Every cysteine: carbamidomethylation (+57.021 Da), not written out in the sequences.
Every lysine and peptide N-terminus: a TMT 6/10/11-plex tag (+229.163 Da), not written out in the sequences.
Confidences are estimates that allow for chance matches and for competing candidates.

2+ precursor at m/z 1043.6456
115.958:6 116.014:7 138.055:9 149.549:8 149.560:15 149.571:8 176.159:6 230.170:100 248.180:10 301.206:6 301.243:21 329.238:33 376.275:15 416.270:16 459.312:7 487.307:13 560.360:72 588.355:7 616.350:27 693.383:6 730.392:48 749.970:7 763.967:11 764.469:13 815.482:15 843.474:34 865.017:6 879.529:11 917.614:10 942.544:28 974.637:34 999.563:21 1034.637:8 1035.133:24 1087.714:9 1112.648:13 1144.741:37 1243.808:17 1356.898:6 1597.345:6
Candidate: VSAENIVGIGKPSK [99%]
Calculated mass: 2085.2766 Da; Precursor error: +0.0 ppm; Neutral mass: 2085.277 Da; Order not shown by the fragments: P12-S13
Annotation: 230.17 -> cleaved tag | 301.24 -> a1+ | 329.24 -> b1+ | 376.28 -> y1+ | 416.27 -> b2+ | 459.31 -> a3+ | 487.31 -> b3+ | 560.36 -> y3+ | 588.36 -> a4+ | 616.35 -> b4+ | 730.39 -> b5+ | 763.97 -> b11++ | 764.47 -> b11++ 13C | 815.48 -> a6+ | 843.47 -> b6+ | 879.53 -> y13++ | 917.61 -> y4+ | 942.54 -> b7+ | 974.64 -> y5+ | 999.56 -> b8+ | 1034.64 -> p-H2O++ | 1035.13 -> p-NH3++ | 1087.71 -> y6+ | 1112.65 -> b9+ | 1144.74 -> y7+ | 1243.81 -> y8+ | 1356.90 -> y9+

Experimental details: The sample was obtained from Sus scrofa domesticus. Recorded for this sample: strain: Large White; material: myocardial tissue. Protein cleavage by trypsin. Acquisition details: instrument Orbitrap Fusion, fragmentation HCD.